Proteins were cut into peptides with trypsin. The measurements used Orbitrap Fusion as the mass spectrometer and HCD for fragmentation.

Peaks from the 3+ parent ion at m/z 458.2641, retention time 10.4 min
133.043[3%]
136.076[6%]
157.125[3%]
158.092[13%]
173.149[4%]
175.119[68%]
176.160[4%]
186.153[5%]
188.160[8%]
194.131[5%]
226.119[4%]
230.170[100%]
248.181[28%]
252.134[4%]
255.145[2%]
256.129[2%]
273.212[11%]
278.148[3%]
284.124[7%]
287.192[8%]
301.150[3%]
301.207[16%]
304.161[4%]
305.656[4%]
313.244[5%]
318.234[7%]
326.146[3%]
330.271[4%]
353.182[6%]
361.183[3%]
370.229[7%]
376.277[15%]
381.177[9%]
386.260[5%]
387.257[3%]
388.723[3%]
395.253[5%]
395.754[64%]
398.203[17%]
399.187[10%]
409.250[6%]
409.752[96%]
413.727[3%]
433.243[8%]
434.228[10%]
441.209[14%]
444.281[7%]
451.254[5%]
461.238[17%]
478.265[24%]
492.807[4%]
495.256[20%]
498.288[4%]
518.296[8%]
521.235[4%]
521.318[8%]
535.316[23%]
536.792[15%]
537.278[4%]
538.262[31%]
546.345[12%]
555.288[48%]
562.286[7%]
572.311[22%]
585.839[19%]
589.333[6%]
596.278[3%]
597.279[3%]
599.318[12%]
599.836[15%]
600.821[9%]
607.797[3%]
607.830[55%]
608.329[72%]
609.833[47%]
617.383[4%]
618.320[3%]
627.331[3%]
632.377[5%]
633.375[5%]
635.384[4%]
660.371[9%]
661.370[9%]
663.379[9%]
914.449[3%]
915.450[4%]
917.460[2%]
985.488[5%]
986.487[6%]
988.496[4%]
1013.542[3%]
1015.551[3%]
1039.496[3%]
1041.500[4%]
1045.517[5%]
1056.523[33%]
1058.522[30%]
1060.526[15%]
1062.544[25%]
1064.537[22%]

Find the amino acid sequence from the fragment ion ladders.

The precursor, m/z 458.2641 with charge state 3+, has neutral mass 1371.770 Da.

y ladder (C-terminus first), start = water + proton (19.018):
y1 175.119: +156.101 = R
y2 304.161: +129.042 = E
y3 361.183: +57.022 = G
y5 555.288: +194.105 = tentatively P + P
From: last y ion; to: whole peptide (MH+); difference: 817.49 = an open gap

Start at 1.007 (a proton) and follow the b series from the N-terminus:
b1 301.207: +300.200 = A with the terminal +229.16
b2 461.238: +160.031 = C(+57.02)

Joining the ladders at b 461.238 and y 555.288: 357.26 = K(+229.16)

Together the steps give (tmt)-AC(cam)K(tmt)[194.105 Da]GER, with each open stretch written as its mass.

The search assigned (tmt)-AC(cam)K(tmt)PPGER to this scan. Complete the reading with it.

- PP: calculated 194.106, observed 194.105
Peptide mass: 1371.770 Da (calculated).

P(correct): 99%
Peak identities:
133.043: C(cam) immonium
158.092: y1-NH3
175.119: y1
230.170: intact tag
252.134: int PPG
273.212: a1
278.148: y5^2
284.124: int PGE
301.207: b1
304.161: y2
361.183: y3
381.177: int PPGE
409.752: b3^2
433.243: a2
441.209: y4-NH3
461.238: b2
498.288: b5-NH3^2
535.316: b6^2
536.792: y7^2
537.278: y5-H2O
538.262: y5-NH3
555.288: y5
599.836: b7^2